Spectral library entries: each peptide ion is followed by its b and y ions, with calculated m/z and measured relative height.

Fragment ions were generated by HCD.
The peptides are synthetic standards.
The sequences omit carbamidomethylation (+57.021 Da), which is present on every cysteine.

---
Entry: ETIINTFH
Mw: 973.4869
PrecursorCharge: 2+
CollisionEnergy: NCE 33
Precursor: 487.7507
mzs: [156.077,231.098,303.145,316.164,372.706,404.193,518.236,631.320,744.404,845.452]
intensities: [999,180,380,20,20,260,859,729,180,30]
assignment: ["y1+","b2+","y2+","y5++","y6++","y3+","y4+","y5+","y6+","y7+"]

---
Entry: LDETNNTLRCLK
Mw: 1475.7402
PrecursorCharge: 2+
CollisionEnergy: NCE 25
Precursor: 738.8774
mzs: [147.113,229.118,260.197,358.161,420.228,560.301,576.329,609.283,624.822,682.335,689.413,904.503,1018.546,1057.527,1330.642]
intensities: [170,60,70,50,40,230,70,70,999,170,50,50,80,70,80]
assignment: ["y1+","b2+","y2+","b3+","y3+","y9++","y4+","b10++","y10++","y11++","y5+","y7+","y8+","b9+","b11+"]

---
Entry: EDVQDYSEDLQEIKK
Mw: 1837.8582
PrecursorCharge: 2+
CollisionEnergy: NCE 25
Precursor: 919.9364
mzs: [147.113,245.077,275.208,344.145,388.292,472.204,517.334,587.231,626.825,645.393,684.338,748.367,750.294,758.477,797.902,837.326,855.415,873.504,966.369,1002.547,1081.396,1089.579,1194.480,1252.642,1322.538,1367.669,1451.581,1495.728,1564.665]
intensities: [184,315,394,263,184,158,210,342,53,158,79,526,210,368,999,79,105,263,53,263,131,762,53,473,53,526,79,131,53]
assignment: ["y1+","b2+","y2+","b3+","y3+","b4+","y4+","b5+","y10++","y5+","y11++","y12++","b6+","y6+","y13++","b7+","y14++","y7+","b8+","y8+","b9+","y9+","b10+","y10+","b11+","y11+","b12+","y12+","b13+"]

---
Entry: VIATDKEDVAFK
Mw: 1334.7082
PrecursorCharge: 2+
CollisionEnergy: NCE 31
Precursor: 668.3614
mzs: [147.113,213.160,284.197,294.181,365.218,385.245,418.729,436.722,464.287,476.243,486.256,500.271,526.767,562.285,579.314,618.827,628.366,708.356,757.409,836.451,872.436,951.478,971.504,1042.542,1052.526,1123.563,1189.610,1236.647]
intensities: [460,789,210,380,170,40,60,10,260,80,10,30,270,999,90,500,20,150,30,190,150,220,60,120,330,849,50,40]
assignment: ["y1+","b2+","b3+","y2+","y3+","b4+","y7++","b8++","y4+","y8++","b9++","b5+","y9++","y10++","y5+","y11++","b6+","y6+","b7+","y7+","b8+","y8+","b9+","b10+","y9+","y10+","b11+","y11+"]

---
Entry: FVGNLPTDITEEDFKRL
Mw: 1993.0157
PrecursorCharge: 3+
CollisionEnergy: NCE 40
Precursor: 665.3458
mzs: [132.102,247.144,282.187,288.203,304.166,404.222,416.298,418.208,468.743,519.267,531.293,563.366,575.809,633.322,678.393,683.846,732.372,807.436,936.479,1037.526,1150.610,1265.637,1366.685,1463.738]
intensities: [40,390,30,180,90,20,130,80,20,70,80,659,50,50,280,70,180,340,390,999,360,340,320,390]
assignment: ["y1+","b2+","y4++","y2+","b3+","y6++","y3+","b4+","y7++","y8++","b5+","y4+","y9++","y10++","y5+","y11++","y12++","y6+","y7+","y8+","y9+","y10+","y11+","y12+"]

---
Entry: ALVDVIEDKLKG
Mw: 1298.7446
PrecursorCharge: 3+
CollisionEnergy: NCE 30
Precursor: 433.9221
mzs: [185.128,204.134,223.160,284.197,317.218,401.737,445.313,451.271,508.785,558.319,560.340,689.383,802.467,901.535,1016.562]
intensities: [859,270,50,60,110,420,240,390,539,549,360,919,999,300,280]
assignment: ["b2+","y2+","y4++","b3+","y3+","y7++","y4+","y8++","y9++","y10++","y5+","y6+","y7+","y8+","y9+"]